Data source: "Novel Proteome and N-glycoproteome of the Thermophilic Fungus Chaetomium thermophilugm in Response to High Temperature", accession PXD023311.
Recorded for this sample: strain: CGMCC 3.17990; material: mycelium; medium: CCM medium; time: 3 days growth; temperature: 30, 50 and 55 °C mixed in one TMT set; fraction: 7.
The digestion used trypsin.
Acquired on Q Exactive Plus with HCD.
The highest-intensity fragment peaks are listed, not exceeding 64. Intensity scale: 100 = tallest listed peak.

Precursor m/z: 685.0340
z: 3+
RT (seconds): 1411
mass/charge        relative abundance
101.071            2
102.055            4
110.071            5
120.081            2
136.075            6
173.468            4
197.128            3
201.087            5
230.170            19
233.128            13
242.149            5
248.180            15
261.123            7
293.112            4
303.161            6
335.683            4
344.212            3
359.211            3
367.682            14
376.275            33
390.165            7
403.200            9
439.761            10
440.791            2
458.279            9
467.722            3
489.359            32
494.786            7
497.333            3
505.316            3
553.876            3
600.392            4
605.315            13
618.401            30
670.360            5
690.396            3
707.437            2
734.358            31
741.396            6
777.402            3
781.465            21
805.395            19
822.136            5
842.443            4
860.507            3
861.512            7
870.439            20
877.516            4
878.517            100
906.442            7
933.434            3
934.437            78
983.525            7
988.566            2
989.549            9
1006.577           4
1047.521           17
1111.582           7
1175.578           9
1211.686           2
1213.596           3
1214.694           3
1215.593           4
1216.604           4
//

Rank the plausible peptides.
[TMT6plex]-EVM[Oxidation]EAEIQPYELK[TMT6plex], probability 99%

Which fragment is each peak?
101.071 = Imm-Q | 102.055 = Imm-E | 136.075 = Imm-Y | 201.087 = internal EA | 230.170 = whole tag | 233.128 = internal PY-CO | 242.149 = internal IQ | 261.123 = internal PY | 293.112 = internal YE | 359.211 = b_1 | 376.275 = y_1 | 390.165 = internal PYE | 439.761 = y_5^2+ | 458.279 = b_2 | 489.359 = y_2 | 494.786 = y_6-H2O^2+ | 600.392 = y_3-H2O | 605.315 = b_3 | 618.401 = y_3 | 670.360 = b_4-CH4SO | 734.358 = b_4 | 741.396 = b_5-CH4SO | 777.402 = a_5 | 781.465 = y_4 | 805.395 = b_5 | 860.507 = y_5-H2O | 870.439 = b_6-CH4SO | 878.517 = y_5 | 906.442 = a_6 | 934.437 = b_6 | 983.525 = b_7-CH4SO | 988.566 = y_6-H2O | 989.549 = y_6-NH3 | 1006.577 = y_6 | 1047.521 = b_7 | 1111.582 = b_8-CH4SO | 1175.578 = b_8

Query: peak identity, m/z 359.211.
What appears at m/z 359.211 is b_1, namely the first residue (E), charge 1+.

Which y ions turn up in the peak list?
y1, y2, y3, y4, y5 and y6.